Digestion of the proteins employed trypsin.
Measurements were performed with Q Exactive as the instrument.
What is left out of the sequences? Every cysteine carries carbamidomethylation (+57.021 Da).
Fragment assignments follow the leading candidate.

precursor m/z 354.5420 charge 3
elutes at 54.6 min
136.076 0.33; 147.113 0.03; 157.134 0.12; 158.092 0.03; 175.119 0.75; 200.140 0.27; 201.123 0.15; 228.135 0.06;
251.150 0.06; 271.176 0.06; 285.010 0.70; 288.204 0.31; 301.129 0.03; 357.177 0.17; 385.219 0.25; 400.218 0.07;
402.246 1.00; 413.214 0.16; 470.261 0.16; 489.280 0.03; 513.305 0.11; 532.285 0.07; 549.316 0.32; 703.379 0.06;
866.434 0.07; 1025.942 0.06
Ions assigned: 175.119 y1; 288.204 y2; 402.246 y3; 549.316 y4; 200.140 b2; 271.176 b3; 400.218 b4; 513.305 b5; 158.092 y1-NH3; 385.219 y3-NH3; 532.285 y4-NH3; 228.135 int NL
Suggested sequence: AKAELFNLR
Confidence: 99%
Modified residues: none
Error: +1.2 ppm
Residues whose order the peaks leave open: A1-K2